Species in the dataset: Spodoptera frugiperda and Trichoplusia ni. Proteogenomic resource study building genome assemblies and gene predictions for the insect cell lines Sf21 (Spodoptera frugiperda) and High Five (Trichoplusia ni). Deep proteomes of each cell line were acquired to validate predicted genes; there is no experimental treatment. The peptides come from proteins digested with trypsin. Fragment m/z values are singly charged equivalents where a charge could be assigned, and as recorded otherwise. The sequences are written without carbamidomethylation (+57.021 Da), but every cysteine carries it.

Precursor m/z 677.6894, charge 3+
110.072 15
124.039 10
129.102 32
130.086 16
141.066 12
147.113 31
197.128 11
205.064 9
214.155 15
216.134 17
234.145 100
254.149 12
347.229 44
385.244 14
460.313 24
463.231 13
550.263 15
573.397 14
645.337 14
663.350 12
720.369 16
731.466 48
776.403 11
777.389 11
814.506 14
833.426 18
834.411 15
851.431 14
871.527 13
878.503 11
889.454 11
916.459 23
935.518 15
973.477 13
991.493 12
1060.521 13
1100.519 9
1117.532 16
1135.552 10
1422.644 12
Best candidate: QLTHSLGGGTGSGM(ox)GTLLISK
Match confidence: 60%
Also possible: QLTHSLGGGTGSGM(ox)GTLLLSK (35%)
Explained peaks (top candidate): 147.113 -> y1 +K, 234.145 -> y2 +S, 347.229 -> y3 +I, 460.313 -> y4 +L, 573.397 -> y5 +L, 731.466 -> y7 +GT, 878.503 -> y8 +M(ox), 935.518 -> y9 +G, 776.403 -> y17 2+, 851.431 -> b9, 129.102 -> y1-H2O, 130.086 -> y1-NH3, 216.134 -> y2-H2O, 814.506 -> y8-CH4SO, 871.527 -> y9-CH4SO, 463.231 -> b4-NH3, 550.263 -> b5-NH3, 663.350 -> b6-NH3, 720.369 -> b7-NH3, 777.389 -> b8-NH3, 833.426 -> b9-H2O, 834.411 -> b9-NH3, 991.493 -> b11-H2O, 1135.552 -> b13-H2O, 214.155 -> a2, 205.064 -> int(GM(ox)), 385.244 -> int(GTLL), 110.072 -> immonium H